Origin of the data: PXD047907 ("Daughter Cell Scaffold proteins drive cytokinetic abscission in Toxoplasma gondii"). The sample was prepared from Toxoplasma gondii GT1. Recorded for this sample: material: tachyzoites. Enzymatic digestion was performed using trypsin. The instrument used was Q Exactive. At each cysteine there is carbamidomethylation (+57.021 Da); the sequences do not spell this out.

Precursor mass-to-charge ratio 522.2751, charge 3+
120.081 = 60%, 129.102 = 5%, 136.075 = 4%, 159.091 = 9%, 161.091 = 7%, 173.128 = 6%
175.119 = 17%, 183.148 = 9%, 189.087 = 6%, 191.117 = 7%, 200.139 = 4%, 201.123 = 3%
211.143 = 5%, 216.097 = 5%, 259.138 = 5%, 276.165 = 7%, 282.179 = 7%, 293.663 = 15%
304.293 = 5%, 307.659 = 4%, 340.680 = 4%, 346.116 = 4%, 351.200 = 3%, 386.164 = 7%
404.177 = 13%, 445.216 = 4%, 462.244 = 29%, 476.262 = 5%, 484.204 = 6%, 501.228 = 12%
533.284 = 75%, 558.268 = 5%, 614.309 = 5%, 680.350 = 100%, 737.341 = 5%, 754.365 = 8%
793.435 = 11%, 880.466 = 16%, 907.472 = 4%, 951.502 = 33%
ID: TSTNPIASIFAWTR
Confidence: confident, 99%
Other contenders: -
PTMs: none
Molecular formula: C71H109N19O21
Monoisotopic mass: 1563.8045 Da
Intensity explained: 88%
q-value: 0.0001
Source protein: isocitrate dehydrogenase (NADP(+)) (TGGT1_313140, S7W894)
Position in protein: 495-508
Protein's organism: Toxoplasma gondii
Order not fixed by the main ion series: T1-S2, T3-N4
Interpreted peaks: F immonium = 120.081, W immonium = 159.091, a2 = 161.091, internal SI-CO = 173.128, y1 = 175.119, internal PI-CO = 183.148, b2 = 189.087, internal SI = 201.123, internal PI = 211.143, internal TN = 216.097, y2-NH3 = 259.138, y2 = 276.165, internal PIA = 282.179, y5²⁺ = 340.680, b4-H2O = 386.164, b4 = 404.177, y3-NH3 = 445.216, y3 = 462.244, y8²⁺ = 476.262, b5-NH3 = 484.204, b5 = 501.228, y4 = 533.284, b6 = 614.309, y5 = 680.350, b8-H2O = 754.365, y6 = 793.435, y7 = 880.466, y8 = 951.502